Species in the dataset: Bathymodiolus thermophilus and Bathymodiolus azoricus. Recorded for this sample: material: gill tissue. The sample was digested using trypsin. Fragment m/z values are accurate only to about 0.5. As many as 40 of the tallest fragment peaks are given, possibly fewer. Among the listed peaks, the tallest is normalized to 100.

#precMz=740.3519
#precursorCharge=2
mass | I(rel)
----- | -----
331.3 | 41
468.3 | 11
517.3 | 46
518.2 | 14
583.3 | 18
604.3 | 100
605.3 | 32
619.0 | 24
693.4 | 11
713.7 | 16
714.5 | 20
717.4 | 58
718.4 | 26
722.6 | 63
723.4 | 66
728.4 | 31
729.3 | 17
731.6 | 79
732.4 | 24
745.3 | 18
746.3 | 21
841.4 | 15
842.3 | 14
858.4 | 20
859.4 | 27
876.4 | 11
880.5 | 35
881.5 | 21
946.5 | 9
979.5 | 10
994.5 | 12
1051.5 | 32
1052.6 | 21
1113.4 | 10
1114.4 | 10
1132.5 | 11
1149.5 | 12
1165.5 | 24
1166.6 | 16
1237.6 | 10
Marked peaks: 331.3: y3 +GVR, 517.3: y4 +W, 604.3: y5 +S, 717.4: y6 +L, 880.5: y7 +Y, 994.5: y8 +N, 1051.5: y9 +G, 1165.5: y10 +N, 619.0: y11^2 +A, 876.4: b8, 1149.5: b10 +SW, 468.3: b5-H2O, 745.3: b7-H2O, 746.3: b7-NH3, 858.4: b8-H2O, 859.4: b8-NH3, 1132.5: b10-NH3, 583.3: y10^2 or b6-NH3, 731.6: parent-H2O^2, 518.2: y4 isotope, 605.3: y5 isotope, 718.4: y6 isotope, 881.5: y7 isotope, 1052.6: y9 isotope, 1166.6: y10 isotope
Sequence: ENANGNYLSWGVR (favoured, 70%); or ENANGNYISWGVR (outside chance, 30%)
Mass alone cannot separate the I and L versions.
Measured neutral mass: 1478.689 Da